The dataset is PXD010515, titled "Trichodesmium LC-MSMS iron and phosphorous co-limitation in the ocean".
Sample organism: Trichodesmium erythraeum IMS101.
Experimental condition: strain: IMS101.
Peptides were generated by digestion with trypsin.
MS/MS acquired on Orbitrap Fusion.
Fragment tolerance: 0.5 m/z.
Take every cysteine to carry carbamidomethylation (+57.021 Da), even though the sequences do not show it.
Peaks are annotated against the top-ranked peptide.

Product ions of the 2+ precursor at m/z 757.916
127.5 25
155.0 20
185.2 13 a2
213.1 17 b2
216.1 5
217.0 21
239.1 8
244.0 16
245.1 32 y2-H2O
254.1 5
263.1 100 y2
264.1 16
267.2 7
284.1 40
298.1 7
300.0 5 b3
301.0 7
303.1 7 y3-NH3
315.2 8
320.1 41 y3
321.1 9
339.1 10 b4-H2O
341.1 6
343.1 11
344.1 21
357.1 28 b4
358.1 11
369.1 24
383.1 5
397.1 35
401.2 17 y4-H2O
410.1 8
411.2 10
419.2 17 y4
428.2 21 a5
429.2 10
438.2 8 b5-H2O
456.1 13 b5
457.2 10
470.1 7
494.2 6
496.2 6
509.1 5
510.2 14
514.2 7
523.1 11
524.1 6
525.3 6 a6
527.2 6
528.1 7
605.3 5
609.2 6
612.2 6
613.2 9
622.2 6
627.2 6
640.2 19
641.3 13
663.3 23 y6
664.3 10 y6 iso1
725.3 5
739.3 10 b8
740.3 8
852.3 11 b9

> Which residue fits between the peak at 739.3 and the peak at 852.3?
The gap comes to 113.0. The residue that fits is leucine or isoleucine (L/I), residue mass 113.1.

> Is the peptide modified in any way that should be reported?
No modification to report.

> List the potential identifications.
IVSGVPDAIPFVGPF
Assignment confidence: secure

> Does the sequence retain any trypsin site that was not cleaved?
The peptide contains none.

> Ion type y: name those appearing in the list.
y2, y3, y4 and y6.

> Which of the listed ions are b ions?
b2, b3, b4, b5, b8 and b9.

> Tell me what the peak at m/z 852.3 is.
m/z 852.3 corresponds to b9, i.e. the first 9 residues (IVSGVPDAI), charge 1+.